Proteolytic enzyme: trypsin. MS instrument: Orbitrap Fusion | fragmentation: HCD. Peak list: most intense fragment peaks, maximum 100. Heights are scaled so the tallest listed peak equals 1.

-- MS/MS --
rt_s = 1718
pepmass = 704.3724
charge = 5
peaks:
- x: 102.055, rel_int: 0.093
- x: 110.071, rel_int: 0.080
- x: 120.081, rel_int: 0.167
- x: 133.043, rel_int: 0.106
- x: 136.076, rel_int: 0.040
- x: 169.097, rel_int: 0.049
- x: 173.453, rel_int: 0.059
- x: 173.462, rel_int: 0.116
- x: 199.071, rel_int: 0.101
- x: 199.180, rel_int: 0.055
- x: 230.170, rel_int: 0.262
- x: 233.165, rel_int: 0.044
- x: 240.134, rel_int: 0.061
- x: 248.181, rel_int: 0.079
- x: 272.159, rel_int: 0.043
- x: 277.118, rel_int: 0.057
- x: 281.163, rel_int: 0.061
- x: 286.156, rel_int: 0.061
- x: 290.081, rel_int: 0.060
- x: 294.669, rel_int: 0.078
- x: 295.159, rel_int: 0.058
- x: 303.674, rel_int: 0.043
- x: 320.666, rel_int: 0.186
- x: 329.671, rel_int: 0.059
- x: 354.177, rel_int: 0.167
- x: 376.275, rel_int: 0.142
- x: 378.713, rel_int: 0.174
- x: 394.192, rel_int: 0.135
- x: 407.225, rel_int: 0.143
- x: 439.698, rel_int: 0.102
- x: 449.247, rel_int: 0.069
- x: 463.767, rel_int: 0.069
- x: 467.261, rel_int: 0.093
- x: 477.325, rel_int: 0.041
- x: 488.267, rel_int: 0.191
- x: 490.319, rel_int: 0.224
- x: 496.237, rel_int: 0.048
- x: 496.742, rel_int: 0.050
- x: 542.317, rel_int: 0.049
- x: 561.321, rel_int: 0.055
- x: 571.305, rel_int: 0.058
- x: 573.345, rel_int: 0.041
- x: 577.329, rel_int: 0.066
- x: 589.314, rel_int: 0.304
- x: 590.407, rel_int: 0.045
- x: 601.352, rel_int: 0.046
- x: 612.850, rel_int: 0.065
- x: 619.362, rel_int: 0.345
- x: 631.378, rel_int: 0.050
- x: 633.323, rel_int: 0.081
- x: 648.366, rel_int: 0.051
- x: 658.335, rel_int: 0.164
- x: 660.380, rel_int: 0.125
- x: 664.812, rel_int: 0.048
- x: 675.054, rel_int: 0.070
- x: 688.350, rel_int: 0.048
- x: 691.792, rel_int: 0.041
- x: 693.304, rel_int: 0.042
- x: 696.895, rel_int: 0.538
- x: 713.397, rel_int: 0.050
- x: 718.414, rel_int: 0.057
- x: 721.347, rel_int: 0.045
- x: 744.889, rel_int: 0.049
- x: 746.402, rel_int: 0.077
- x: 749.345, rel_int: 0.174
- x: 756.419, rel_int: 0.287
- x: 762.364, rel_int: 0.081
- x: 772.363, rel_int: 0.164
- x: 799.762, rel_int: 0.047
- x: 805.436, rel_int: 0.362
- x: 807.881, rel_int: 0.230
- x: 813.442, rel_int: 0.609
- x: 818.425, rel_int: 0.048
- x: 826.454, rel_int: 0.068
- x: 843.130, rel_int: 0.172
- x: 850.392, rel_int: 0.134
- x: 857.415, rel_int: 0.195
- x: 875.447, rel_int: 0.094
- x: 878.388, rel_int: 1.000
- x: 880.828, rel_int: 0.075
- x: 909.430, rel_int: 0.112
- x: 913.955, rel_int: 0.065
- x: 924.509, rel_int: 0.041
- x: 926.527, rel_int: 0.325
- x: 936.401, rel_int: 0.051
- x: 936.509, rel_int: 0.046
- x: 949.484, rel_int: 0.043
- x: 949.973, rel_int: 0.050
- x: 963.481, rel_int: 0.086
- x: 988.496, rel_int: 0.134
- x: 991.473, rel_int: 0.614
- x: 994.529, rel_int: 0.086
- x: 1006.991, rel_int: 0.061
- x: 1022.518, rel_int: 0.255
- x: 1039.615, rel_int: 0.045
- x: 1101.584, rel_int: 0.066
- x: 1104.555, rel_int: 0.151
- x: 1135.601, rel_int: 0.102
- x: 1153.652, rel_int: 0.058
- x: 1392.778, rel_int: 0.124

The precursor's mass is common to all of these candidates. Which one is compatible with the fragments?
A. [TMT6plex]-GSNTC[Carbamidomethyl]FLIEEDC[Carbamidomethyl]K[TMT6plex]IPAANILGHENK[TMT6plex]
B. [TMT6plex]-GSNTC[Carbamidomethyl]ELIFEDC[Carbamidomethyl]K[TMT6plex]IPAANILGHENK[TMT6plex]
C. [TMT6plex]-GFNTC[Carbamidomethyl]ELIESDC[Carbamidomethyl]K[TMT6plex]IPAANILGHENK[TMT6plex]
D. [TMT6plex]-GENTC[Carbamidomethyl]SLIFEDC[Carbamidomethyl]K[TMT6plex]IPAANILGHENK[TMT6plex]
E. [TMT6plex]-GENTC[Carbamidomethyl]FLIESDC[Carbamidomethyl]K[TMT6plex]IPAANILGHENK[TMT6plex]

Option B.

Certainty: confident
Explained peaks:
| m/z | ion |
|---|---|
| 102.055 | imm E |
| 110.071 | imm H |
| 120.081 | imm F |
| 133.043 | imm C(cam) |
| 169.097 | PA internal |
| 230.170 | whole tag |
| 240.134 | PAA internal |
| 277.118 | FE internal |
| 290.081 | C[Carbamidomethyl]E internal |
| 354.177 | PAAN internal |
| 376.275 | y1 |
| 378.713 | y4^2 |
| 407.225 | y5^2 |
| 463.767 | y6^2 |
| 467.261 | PAANI internal |
| 488.267 | b3 |
| 490.319 | y2 |
| 561.321 | a4 |
| 571.305 | b4-H2O |
| 577.329 | y8^2 |
| 589.314 | b4 |
| 601.352 | y3-H2O |
| 612.850 | y9^2 |
| 619.362 | y3 |
| 631.378 | C[Carbamidomethyl]K[TMT6plex]I internal |
| 633.323 | DC[Carbamidomethyl]K[TMT6plex] internal |
| 648.366 | y10^2 |
| 675.054 | y14^3 |
| 696.895 | y11^2 |
| 713.397 | y15^3 |
| 721.347 | a5 |
| 746.402 | DC[Carbamidomethyl]K[TMT6plex]I internal |
| 749.345 | b5 |
| 756.419 | y4 |
| 762.364 | EDC[Carbamidomethyl]K[TMT6plex] internal |
| 805.436 | y17^3 |
| 813.442 | y5 |
| 843.130 | y18^3 |
| 850.392 | a6 |
| 878.388 | b6 |
| 880.828 | y19^3 |
| 926.527 | y6 |
| 963.481 | a7 |
| 991.473 | b7 |
| 1006.991 | b13^2 |
| 1039.615 | y7 |
| 1104.555 | b8 |
| 1153.652 | y8 |
| 1392.778 | y11 |